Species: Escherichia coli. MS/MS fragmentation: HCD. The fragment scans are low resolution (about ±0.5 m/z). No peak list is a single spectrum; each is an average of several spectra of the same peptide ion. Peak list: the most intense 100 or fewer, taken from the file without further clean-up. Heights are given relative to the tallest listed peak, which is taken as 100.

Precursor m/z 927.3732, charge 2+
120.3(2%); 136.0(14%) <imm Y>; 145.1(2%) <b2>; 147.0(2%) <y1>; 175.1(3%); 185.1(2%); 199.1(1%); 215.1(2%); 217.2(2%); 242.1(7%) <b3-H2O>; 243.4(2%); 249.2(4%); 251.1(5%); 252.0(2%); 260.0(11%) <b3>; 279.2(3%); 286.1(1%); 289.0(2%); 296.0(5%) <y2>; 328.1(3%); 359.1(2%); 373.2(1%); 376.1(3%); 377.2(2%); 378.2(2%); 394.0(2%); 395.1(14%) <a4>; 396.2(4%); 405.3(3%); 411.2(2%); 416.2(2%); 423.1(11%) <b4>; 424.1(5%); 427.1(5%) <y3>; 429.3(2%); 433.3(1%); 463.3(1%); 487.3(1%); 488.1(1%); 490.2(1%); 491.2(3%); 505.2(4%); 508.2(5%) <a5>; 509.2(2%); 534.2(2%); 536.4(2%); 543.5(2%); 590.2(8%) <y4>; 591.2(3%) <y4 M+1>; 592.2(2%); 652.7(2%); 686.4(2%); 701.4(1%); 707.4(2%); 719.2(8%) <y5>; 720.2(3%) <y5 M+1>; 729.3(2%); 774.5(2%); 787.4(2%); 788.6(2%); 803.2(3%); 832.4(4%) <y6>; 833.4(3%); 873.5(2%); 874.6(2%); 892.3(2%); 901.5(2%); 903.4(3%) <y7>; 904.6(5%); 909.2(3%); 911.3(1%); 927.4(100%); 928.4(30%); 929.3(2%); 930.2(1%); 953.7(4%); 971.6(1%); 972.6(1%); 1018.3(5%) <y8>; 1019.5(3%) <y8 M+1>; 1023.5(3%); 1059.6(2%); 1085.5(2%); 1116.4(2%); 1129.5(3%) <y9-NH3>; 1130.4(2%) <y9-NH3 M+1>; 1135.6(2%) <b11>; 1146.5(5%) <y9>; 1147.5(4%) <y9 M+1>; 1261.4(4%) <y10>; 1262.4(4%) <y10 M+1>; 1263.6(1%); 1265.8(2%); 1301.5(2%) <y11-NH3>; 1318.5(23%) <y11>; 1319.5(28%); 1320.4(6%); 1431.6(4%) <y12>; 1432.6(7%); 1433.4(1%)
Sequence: GSDYIGDQDAIEYMC[Methylthio]K (prob. 99%)
Chemical formula: C77H116N18O29S3 | Calculated monoisotopic mass: 1852.7318 Da | Bond coverage: 14 of 15 | Residues whose order the peaks leave open: G1-S2